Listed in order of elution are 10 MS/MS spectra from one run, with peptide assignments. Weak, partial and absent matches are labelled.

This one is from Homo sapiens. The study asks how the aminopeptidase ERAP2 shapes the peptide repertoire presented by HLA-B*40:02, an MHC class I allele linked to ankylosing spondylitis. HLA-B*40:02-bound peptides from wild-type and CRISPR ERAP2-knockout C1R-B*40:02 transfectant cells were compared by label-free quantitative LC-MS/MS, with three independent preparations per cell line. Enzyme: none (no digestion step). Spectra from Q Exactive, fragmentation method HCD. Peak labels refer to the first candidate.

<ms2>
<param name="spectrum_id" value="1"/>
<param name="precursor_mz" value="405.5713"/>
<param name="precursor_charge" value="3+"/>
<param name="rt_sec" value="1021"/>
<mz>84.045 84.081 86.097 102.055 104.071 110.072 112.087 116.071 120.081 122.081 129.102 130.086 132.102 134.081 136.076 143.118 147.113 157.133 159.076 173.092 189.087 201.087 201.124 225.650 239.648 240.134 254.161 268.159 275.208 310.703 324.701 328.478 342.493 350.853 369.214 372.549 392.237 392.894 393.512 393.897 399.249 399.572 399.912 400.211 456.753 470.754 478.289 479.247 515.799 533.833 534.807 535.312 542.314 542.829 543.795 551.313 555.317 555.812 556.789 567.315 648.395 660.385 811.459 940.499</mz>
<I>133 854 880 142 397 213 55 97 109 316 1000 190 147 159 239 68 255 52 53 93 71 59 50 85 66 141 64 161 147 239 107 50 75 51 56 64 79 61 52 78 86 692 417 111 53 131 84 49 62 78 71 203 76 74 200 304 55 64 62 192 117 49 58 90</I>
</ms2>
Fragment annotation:
- 147.113: y1
- 275.208: y2
- 567.315: y4
- 369.214: y6++
- 515.799: y8++
- 551.313: y9++
- 478.289: b4
- 239.648: b4++
- 535.312: b5
- 268.159: b5++
- 648.395: b6
- 324.701: b6++
- 811.459: b7
- 940.499: b8
- 470.754: b8++
- 534.807: b9++
- 129.102: y1-H2O
- 130.086: y1-NH3
- 157.133: a2
- 399.572: precursor-H2O+++
- 84.045: Imm-E-H2O
- 84.081: Imm-K-NH3
- 86.097: Imm-L/I
- 102.055: Imm-E
- 110.072: Imm-H
- 112.087: Imm-R-NH3
- 136.076: Imm-Y
Best match: LARHGLYEKK (prob. 99%)
PTMs: none; Chemical formula: C55H91N17O14; Explained intensity: 62%; Bonds covered: 8 of 9

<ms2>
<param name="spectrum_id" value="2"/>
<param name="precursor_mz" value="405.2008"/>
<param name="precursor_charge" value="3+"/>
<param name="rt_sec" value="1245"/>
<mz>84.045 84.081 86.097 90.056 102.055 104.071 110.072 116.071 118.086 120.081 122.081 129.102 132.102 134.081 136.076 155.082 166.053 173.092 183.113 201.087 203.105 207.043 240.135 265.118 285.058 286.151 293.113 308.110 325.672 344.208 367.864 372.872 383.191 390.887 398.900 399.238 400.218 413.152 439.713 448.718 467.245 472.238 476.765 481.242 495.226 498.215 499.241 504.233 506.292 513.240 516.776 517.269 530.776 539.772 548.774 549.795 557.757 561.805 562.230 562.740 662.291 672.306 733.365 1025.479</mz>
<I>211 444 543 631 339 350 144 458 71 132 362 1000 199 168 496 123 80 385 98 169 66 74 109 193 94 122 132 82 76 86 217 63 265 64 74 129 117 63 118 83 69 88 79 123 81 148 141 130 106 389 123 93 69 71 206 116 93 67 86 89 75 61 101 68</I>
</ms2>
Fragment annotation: no assignments
Best match: no confident match

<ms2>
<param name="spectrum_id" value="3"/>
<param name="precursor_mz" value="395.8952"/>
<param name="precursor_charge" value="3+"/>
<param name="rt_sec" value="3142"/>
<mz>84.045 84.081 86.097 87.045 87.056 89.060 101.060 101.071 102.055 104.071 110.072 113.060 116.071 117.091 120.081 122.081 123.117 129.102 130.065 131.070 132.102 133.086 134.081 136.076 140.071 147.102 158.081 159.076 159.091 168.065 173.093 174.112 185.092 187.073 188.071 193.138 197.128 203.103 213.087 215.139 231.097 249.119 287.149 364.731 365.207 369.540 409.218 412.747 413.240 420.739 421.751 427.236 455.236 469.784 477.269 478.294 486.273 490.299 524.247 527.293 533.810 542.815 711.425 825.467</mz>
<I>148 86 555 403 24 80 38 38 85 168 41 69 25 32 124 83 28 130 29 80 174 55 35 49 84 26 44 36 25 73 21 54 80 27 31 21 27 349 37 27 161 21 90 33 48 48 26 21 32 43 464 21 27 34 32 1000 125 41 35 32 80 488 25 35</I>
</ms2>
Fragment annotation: no assignments
Best match: no reliable match

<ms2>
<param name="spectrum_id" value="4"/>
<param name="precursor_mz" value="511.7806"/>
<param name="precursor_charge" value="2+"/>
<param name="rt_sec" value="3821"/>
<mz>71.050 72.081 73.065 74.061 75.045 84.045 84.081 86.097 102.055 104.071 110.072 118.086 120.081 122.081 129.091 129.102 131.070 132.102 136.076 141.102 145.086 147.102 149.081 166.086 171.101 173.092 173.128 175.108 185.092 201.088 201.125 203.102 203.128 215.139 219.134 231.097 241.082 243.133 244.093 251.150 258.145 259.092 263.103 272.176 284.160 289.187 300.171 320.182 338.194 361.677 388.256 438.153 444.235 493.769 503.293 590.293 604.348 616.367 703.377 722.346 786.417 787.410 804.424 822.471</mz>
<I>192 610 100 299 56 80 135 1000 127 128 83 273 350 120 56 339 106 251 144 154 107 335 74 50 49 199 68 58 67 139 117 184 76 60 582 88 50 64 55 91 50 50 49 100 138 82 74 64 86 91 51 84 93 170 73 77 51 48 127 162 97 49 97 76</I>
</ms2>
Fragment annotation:
- 118.086: y1
- 219.134: y2
- 320.182: y3
- 822.471: y7
- 201.088: b2
- 590.293: b5
- 703.377: b6
- 804.424: b7
- 201.125: y2-H2O
- 786.417: b7-H2O
- 444.235: b8-H2O++
- 173.092: a2
- 175.108: int. TT-CO
- 185.092: int. TT-H2O
- 203.102: int. TT
- 215.139: int. LT
- 258.145: int. EK
- 72.081: Imm-V
- 74.061: Imm-T
- 84.045: Imm-E-H2O
- 84.081: Imm-K-NH3
- 86.097: Imm-L/I
- 102.055: Imm-E
- 120.081: Imm-F
Best match: AEKNFLTTV (prob. 90%)
PTMs: none; Chemical formula: C46H75N11O15; Explained intensity: 54%; Bonds covered: 5 of 8

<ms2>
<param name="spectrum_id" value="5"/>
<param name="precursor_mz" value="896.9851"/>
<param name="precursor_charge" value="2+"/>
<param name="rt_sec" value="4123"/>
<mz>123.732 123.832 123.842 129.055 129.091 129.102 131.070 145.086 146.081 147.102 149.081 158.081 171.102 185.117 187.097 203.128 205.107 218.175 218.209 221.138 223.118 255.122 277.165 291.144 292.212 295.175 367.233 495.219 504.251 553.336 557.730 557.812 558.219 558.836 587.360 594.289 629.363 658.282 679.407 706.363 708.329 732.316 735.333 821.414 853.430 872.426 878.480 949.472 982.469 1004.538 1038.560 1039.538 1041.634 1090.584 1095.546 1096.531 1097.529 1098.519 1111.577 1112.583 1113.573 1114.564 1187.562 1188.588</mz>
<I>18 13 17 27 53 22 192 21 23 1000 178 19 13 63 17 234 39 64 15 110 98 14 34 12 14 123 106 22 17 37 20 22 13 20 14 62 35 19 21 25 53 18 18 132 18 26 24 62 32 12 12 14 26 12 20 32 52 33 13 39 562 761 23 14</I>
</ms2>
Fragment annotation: no assignments
Best match: no reliable match

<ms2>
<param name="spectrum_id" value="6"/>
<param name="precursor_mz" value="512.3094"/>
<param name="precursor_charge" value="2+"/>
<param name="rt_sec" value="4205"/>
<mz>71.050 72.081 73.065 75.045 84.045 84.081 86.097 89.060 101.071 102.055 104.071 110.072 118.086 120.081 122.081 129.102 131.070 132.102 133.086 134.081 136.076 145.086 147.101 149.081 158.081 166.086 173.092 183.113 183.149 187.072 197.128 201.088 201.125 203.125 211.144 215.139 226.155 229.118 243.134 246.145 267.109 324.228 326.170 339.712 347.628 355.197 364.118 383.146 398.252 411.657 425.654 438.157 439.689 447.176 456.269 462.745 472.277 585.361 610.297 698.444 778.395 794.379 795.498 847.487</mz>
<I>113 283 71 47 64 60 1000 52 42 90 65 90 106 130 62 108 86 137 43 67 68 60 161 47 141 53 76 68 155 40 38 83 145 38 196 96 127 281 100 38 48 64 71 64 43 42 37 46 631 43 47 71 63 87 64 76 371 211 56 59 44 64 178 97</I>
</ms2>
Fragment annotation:
- 118.086: y1
- 472.277: y4
- 585.361: y5
- 698.444: y6
- 795.498: y7
- 398.252: y7++
- 229.118: b2
- 326.170: b3
- 201.125: a2
- 183.149: int. PL-CO
- 211.144: int. PL
- 226.155: int. PK
- 324.228: int. PLL
- 355.197: int. PKE
- 72.081: Imm-V
- 84.045: Imm-E-H2O
- 84.081: Imm-K-NH3
- 86.097: Imm-L/I
- 102.055: Imm-E
Best match: IDPLLPKEV (prob. 85%); else EVPIEIKPV (prob. 5%)
PTMs: none; Chemical formula: C48H82N10O14; Explained intensity: 57%; Bonds covered: 5 of 8

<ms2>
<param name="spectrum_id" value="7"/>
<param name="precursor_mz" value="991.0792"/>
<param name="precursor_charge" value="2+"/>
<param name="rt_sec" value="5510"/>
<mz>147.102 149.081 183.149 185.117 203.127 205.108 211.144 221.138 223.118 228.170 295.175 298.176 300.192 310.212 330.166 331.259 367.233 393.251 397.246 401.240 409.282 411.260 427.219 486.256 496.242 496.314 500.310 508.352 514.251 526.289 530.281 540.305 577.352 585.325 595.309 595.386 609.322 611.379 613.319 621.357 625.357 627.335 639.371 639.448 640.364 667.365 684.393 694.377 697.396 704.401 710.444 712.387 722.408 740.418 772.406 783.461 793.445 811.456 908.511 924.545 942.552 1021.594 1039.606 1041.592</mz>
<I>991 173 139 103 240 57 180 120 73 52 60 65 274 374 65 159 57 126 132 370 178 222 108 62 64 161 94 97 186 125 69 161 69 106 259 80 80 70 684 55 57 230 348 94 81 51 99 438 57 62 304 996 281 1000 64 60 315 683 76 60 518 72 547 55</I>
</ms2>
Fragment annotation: no assignments
Best match: no peptide assigned

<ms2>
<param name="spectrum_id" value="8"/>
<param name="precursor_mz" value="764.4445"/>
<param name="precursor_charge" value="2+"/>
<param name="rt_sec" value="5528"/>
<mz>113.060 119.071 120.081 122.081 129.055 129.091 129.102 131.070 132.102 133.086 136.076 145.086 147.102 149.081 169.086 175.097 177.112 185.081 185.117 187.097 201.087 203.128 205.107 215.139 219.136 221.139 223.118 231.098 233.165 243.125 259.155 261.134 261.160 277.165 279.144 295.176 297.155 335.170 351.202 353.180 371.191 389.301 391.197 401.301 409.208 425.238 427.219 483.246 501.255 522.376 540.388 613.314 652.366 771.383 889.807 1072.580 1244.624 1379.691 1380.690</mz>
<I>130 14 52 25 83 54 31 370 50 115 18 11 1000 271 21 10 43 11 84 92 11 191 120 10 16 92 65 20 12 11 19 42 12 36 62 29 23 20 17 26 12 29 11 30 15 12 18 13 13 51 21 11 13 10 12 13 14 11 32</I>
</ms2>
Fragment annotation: no assignments
Best match: no reliable match

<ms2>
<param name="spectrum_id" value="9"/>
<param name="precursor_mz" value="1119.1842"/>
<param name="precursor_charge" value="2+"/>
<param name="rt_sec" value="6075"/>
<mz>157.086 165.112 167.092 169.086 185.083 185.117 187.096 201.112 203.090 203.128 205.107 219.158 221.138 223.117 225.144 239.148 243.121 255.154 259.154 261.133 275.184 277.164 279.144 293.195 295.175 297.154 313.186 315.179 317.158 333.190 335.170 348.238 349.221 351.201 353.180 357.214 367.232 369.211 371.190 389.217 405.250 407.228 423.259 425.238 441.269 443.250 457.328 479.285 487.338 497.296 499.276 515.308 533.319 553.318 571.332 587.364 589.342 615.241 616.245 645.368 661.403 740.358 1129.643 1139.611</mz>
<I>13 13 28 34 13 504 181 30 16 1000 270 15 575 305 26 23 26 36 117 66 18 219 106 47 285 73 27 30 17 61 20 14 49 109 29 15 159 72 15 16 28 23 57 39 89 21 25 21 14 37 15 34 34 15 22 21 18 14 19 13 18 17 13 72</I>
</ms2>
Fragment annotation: no assignments
Best match: none found

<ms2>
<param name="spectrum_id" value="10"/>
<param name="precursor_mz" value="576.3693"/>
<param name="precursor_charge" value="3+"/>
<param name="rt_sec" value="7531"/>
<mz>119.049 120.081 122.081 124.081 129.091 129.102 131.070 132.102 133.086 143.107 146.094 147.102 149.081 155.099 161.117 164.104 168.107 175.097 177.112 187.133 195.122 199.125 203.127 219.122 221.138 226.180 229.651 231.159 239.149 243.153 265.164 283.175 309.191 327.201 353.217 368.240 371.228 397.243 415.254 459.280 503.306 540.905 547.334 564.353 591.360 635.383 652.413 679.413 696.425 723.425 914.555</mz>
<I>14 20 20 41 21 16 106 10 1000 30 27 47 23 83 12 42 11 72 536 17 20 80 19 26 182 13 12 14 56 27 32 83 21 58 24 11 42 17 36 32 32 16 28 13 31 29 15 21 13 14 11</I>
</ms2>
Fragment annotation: no assignments
Best match: not identified